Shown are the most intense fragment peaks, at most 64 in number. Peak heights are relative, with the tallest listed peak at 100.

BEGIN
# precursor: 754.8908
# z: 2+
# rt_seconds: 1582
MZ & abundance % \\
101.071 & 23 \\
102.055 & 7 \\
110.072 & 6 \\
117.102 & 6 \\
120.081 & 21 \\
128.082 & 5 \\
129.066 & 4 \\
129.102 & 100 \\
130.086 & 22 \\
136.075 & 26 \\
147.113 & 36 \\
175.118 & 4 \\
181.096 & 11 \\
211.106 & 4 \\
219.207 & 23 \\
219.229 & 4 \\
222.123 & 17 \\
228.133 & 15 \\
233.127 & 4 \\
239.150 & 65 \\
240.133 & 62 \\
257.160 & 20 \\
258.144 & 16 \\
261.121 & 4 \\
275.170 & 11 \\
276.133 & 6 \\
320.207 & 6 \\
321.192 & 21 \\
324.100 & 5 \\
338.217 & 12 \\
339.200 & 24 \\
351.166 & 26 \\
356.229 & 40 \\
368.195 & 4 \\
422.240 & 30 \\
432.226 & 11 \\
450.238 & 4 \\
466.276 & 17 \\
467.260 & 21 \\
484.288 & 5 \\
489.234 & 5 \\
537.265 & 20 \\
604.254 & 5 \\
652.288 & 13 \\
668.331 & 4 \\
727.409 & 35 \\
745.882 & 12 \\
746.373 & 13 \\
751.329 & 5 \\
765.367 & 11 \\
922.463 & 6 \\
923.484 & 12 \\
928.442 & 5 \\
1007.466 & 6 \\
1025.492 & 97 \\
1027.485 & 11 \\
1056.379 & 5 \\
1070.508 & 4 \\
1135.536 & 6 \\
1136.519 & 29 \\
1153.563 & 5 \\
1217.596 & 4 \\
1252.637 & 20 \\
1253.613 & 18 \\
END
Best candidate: (cam)-AKVQPYLDDFQK [65%] / AK(cam)VQPYLDDFQK [20%]
Positional isomers that this scan does not fully resolve.
Organism: Homo sapiens
Annotation (first sequence): a1 (101.071), F immonium (120.081), b1 (129.066), y1-H2O (129.102), y1-NH3 (130.086), Y immonium (136.075), y1 (147.113), int VQ (228.133), int PY-CO (233.127), b2-H2O (239.150), b2-NH3 (240.133), b2 (257.160), y2-NH3 (258.144), int PY (261.121), y2 (275.170), int FQ (276.133), b3-H2O (338.217), b3-NH3 (339.200), b3 (356.229), y3 (422.240), b4-H2O (466.276), b4-NH3 (467.260), b4 (484.288), int PYLD (489.234), y4 (537.265), y5 (652.288), precursor-H2O²⁺ (745.882), precursor-NH3²⁺ (746.373), int PYLDDF (751.329), y6 (765.367), y7 (928.442), y8 (1025.492), b9-NH3 (1070.508), y9-H2O (1135.536), y9-NH3 (1136.519), y9 (1153.563), b10-NH3 (1217.596), y10 (1252.637)

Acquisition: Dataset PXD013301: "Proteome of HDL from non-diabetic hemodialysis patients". The sample was sourced from Homo sapiens. Digestion protease: trypsin. Instrument used: Q Exactive.